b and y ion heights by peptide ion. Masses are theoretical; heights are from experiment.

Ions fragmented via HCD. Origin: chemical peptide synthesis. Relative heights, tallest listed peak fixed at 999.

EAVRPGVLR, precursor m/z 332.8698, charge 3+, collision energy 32
* 175.119 [609] [y_1]
* 271.176 [360] [y_5^2]
* 288.203 [360] [y_2]
* 349.227 [739] [y_6^2]
* 387.271 [120] [y_3]
* 398.761 [729] [y_7^2]
* 434.280 [240] [y_8^2]
* 444.293 [480] [y_4]
* 541.346 [999] [y_5]

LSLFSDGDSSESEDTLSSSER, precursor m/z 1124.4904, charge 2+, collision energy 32
* 175.119 [310] [y_1]
* 201.123 [448] [b_2]
* 304.162 [80] [y_2]
* 314.207 [321] [b_3]
* 391.194 [264] [y_3]
* 461.276 [92] [b_4]
* 478.226 [425] [y_4]
* 548.308 [23] [b_5]
* 565.258 [999] [y_5]
* 663.335 [80] [b_6]
* 678.342 [368] [y_6]
* 779.389 [712] [y_7]
* 835.383 [69] [b_8]
* 894.416 [471] [y_8]
* 922.415 [23] [b_9]
* 967.890 [46] [y_18^2]
* 1023.459 [333] [y_9]
* 1110.491 [804] [y_10]
* 1138.490 [11] [b_11]
* 1239.534 [368] [y_11]
* 1326.566 [448] [y_12]
* 1413.598 [643] [y_13]
* 1528.625 [184] [y_14]
* 1585.646 [528] [y_15]
* 1700.673 [310] [y_16]
* 1787.705 [528] [y_17]
* 1934.773 [80] [y_18]

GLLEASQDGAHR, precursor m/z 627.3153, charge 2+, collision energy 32
* 171.113 [320] [b_2]
* 175.119 [180] [y_1]
* 284.197 [330] [b_3]
* 312.178 [100] [y_2]
* 342.165 [10] [y_6^2]
* 383.215 [30] [y_3]
* 385.681 [50] [y_7^2]
* 413.239 [90] [b_4]
* 421.199 [120] [y_8^2]
* 440.236 [430] [y_4]
* 484.277 [30] [b_5]
* 485.720 [130] [y_9^2]
* 542.263 [290] [y_10^2]
* 555.263 [240] [y_5]
* 571.309 [10] [b_6]
* 598.805 [20] [y_11^2]
* 683.322 [230] [y_6]
* 770.354 [799] [y_7]
* 841.391 [999] [y_8]
* 970.434 [689] [y_9]
* 1079.512 [20] [b_11]
* 1083.518 [200] [y_10]

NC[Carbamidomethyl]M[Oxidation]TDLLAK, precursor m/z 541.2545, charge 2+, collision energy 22
* 147.113 [240] [y_1]
* 218.150 [420] [y_2]
* 275.081 [559] [b_2]
* 331.234 [170] [y_3]
* 404.218 [20] [y_7^2]
* 422.116 [80] [b_3]
* 444.318 [130] [y_4]
* 484.233 [999] [y_8^2]
* 523.164 [40] [b_4]
* 559.345 [110] [y_5]
* 638.191 [80] [b_5]
* 660.393 [310] [y_6]
* 751.275 [60] [b_6]
* 807.428 [500] [y_7]
* 864.359 [70] [b_7]
* 935.396 [50] [b_8]
* 967.459 [20] [y_8]

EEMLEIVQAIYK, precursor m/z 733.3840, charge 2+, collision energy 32
* 147.113 [130] [y_1]
* 259.092 [999] [b_2]
* 310.176 [390] [y_2]
* 390.133 [410] [b_3]
* 423.260 [160] [y_3]
* 494.297 [280] [y_4]
* 503.217 [80] [b_4]
* 604.341 [50] [y_10^2]
* 622.356 [300] [y_5]
* 632.260 [80] [b_5]
* 721.424 [699] [y_6]
* 745.344 [30] [b_6]
* 834.508 [669] [y_7]
* 844.412 [20] [b_7]
* 963.551 [909] [y_8]
* 1043.508 [20] [b_9]
* 1076.635 [370] [y_9]
* 1207.676 [190] [y_10]

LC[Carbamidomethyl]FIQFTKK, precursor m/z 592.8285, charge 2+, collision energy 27
* 147.113 [90] [y_1]
* 274.122 [569] [b_2]
* 275.208 [50] [y_2]
* 376.255 [60] [y_3]
* 421.190 [180] [b_3]
* 456.271 [60] [y_7^2]
* 523.324 [110] [y_4]
* 534.274 [40] [b_4]
* 536.286 [619] [y_8^2]
* 651.382 [200] [y_5]
* 662.333 [20] [b_5]
* 764.466 [270] [y_6]
* 809.401 [20] [b_6]
* 910.449 [20] [b_7]
* 911.535 [999] [y_7]
* 1038.544 [10] [b_8]
* 1071.566 [130] [y_8]

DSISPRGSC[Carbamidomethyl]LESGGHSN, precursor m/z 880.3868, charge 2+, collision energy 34
* 133.061 [125] [y_1]
* 203.066 [333] [b_2]
* 220.093 [264] [y_2]
* 316.150 [236] [b_3]
* 357.152 [999] [y_3]
* 403.182 [125] [b_4]
* 414.173 [222] [y_4]
* 471.195 [305] [y_5]
* 558.227 [555] [y_6]
* 656.336 [222] [b_6]
* 679.299 [194] [y_13^2]
* 687.269 [153] [y_7]
* 722.815 [389] [y_14^2]
* 770.844 [916] [b_15^2]
* 800.353 [458] [y_8]
* 814.360 [985] [b_16^2]
* 822.873 [264] [y_16^2]
* 960.420 [264] [b_9]
* 1073.504 [236] [b_10]
* 1104.438 [69] [y_11]
* 1202.547 [541] [b_11]
* 1289.579 [278] [b_12]
* 1346.600 [222] [b_13]
* 1357.591 [69] [y_13]
* 1403.622 [999] [b_14]

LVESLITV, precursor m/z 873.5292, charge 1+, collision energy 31
* 213.160 [922] [b_2]
* 219.134 [230] [y_2]
* 332.218 [92] [y_3]
* 342.202 [569] [b_3]
* 429.234 [999] [b_4]
* 542.318 [953] [b_5]
* 655.403 [200] [b_6]
* 756.450 [61] [b_7]